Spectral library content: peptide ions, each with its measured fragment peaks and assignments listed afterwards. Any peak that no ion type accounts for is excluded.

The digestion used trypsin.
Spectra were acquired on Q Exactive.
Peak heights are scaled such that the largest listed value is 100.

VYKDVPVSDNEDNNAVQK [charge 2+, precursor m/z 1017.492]
129.102 | 100.0 (y1-H2O)
130.087 | 2.7 (y1-NH3)
136.076 | 23.9 (imm. Y)
147.113 | 3.0 (y1)
169.134 | 9.2 (internal VP-CO)
197.129 | 5.1 (internal VP)
228.135 | 2.9 (internal VQ)
235.144 | 26.0 (a2)
244.129 | 19.6 (internal KD)
257.162 | 15.6 (y2-H2O)
258.143 | 18.4 (y2-NH3)
263.139 | 11.9 (b2)
275.172 | 15.1 (y2)
292.165 | 17.6 (internal YK)
300.131 | 4.6 (internal NNA)
343.199 | 22.6 (internal KDV)
374.239 | 5.2 (y3)
391.237 | 4.2 (b3)
407.193 | 13.2 (internal YKD)
445.279 | 6.1 (y4)
478.268 | 3.4 (a4)
488.248 | 16.6 (b4-H2O)
506.261 | 75.4 (b4)
559.321 | 3.5 (y5)
577.335 | 14.1 (a5)
605.329 | 29.2 (b5)
673.362 | 13.3 (y6)
702.381 | 3.9 (b6)
788.385 | 3.6 (y7)
1031.474 | 5.1 (y9)
1233.530 | 10.4 (y11)
1429.655 | 37.9 (y13)
Probability: 99%

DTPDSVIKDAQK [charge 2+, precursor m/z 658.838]
129.102 | 64.6 (y1-H2O)
130.086 | 19.3 (y1-NH3)
147.113 | 43.1 (y1)
189.087 | 76.5 (a2)
217.082 | 31.4 (b2)
257.162 | 11.5 (y2-H2O)
258.144 | 20.9 (y2-NH3)
275.171 | 6.6 (y2)
282.108 | 21.0 (internal PDS-H2O)
300.120 | 52.3 (internal PDS)
315.131 | 8.1 (internal DAQ)
346.208 | 30.1 (y3)
399.188 | 26.6 (internal PDSV)
428.250 | 8.0 (internal IKDA)
443.221 | 6.7 (y4-H2O)
444.760 | 18.5 (y8++)
461.234 | 34.7 (y4)
502.279 | 12.2 (y9++)
512.274 | 18.4 (internal PDSVI)
541.794 | 21.8 (y10-H2O++)
550.801 | 100.0 (y10++)
589.331 | 48.9 (y5)
702.412 | 57.2 (y6)
801.482 | 25.5 (y7)
888.522 | 48.6 (y8)
1003.541 | 40.2 (y9)
Probability: 99%

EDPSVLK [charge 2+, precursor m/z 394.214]
129.102 | 100.0 (y1-H2O)
130.086 | 39.2 (y1-NH3)
147.113 | 57.1 (y1)
217.082 | 7.3 (a2)
227.066 | 23.2 (b2-H2O)
260.198 | 49.5 (y2)
266.151 | 40.2 (internal PSV-H2O)
272.179 | 27.8 (y5++)
284.160 | 40.1 (internal PSV)
359.266 | 9.8 (y3)
397.246 | 7.1 (internal PSVL)
446.295 | 38.1 (y4)
525.338 | 8.8 (y5-H2O)
543.352 | 32.3 (y5)
Probability: 99%

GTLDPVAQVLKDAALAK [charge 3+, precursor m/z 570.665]
129.102 | 100.0 (y1-H2O)
130.087 | 38.1 (y1-NH3)
131.081 | 68.7 (a2)
141.066 | 32.9 (b2-H2O)
147.113 | 51.0 (y1)
159.076 | 68.1 (b2)
200.140 | 22.7 (y2-H2O)
201.124 | 64.5 (y2-NH3)
218.150 | 61.1 (y2)
254.150 | 86.2 (b3-H2O)
258.108 | 28.1 (internal DAA)
268.166 | 68.9 (internal PVA)
299.173 | 54.8 (internal VAQ)
312.155 | 49.3 (internal DPV)
331.233 | 20.7 (y3)
369.176 | 23.9 (b4-H2O)
383.195 | 23.4 (internal DPVA)
396.226 | 43.9 (internal PVAQ)
402.272 | 22.6 (y4)
473.306 | 40.2 (y5)
495.295 | 40.3 (internal PVAQV)
564.343 | 55.3 (y11++)
588.335 | 37.1 (y6)
662.401 | 35.7 (y13++)
716.432 | 40.2 (y7)
829.510 | 55.1 (y8)
928.579 | 29.3 (y9)
1039.621 | 21.3 (y10-NH3)
1127.675 | 40.6 (y11)
Probability: 99%

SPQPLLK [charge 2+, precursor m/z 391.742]
129.102 | 61.3 (y1-H2O)
130.086 | 59.6 (y1-NH3)
147.113 | 72.5 (y1)
157.097 | 70.3 (a2)
167.081 | 6.1 (b2-H2O)
183.149 | 28.0 (internal PL-CO)
185.092 | 25.2 (b2)
198.124 | 19.4 (internal PQ-CO)
199.181 | 4.3 (internal LL-CO)
211.144 | 67.0 (internal PL)
226.119 | 73.4 (internal PQ)
227.175 | 1.4 (internal LL)
242.186 | 9.4 (y2-H2O)
243.170 | 2.2 (y2-NH3)
260.197 | 62.8 (y2)
295.140 | 8.3 (b3-H2O)
296.120 | 4.0 (b3-NH3)
313.150 | 7.9 (b3)
324.228 | 27.1 (internal PLL)
339.204 | 5.7 (internal QPL)
339.712 | 10.1 (y6-NH3++)
348.226 | 35.7 (y6++)
373.281 | 16.2 (y3)
410.205 | 4.9 (b4)
436.255 | 12.4 (internal PQPL)
470.334 | 100.0 (y4)
495.294 | 2.7 (a5)
523.287 | 2.4 (b5)
549.338 | 3.3 (internal PQPLL)
581.368 | 40.8 (y5-NH3)
598.392 | 6.1 (y5)
695.444 | 5.4 (y6)
Probability: 99%